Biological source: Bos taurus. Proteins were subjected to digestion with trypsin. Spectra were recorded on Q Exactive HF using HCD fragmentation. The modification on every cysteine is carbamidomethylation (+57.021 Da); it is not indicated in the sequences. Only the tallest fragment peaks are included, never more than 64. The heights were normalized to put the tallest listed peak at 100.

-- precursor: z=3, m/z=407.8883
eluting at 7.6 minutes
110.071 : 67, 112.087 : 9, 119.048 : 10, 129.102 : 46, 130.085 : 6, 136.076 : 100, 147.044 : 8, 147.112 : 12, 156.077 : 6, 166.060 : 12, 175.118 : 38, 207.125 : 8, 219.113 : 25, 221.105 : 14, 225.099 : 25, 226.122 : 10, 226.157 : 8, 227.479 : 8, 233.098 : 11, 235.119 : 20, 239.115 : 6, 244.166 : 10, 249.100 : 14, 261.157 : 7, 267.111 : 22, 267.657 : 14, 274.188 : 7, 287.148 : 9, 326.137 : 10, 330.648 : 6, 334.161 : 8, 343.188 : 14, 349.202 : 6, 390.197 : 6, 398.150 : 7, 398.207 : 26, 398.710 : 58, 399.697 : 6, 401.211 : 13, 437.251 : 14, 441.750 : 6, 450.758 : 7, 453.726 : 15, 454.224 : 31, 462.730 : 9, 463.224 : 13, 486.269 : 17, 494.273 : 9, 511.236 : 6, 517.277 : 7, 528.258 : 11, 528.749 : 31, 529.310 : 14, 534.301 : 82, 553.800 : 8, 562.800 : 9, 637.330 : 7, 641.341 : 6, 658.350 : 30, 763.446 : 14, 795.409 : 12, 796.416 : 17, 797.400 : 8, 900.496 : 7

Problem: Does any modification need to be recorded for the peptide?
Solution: No modification to report.

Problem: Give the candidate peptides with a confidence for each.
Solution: PHSHTKPYVR - 0.99

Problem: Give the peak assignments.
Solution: 175.118 = y1, 274.188 = y2, 437.251 = y3, 534.301 = y4, 267.657 = y4^2, 763.446 = y6, 900.496 = y7, 450.758 = y7^2, 494.273 = y8^2, 562.800 = y9^2, 235.119 = b2, 517.277 = y4-NH3, 441.750 = y7-H2O^2, 553.800 = y9-H2O^2, 221.105 = b4-H2O^2, 207.125 = a2, 110.071 = imm. H, 112.087 = imm. R-NH3, 136.076 = imm. Y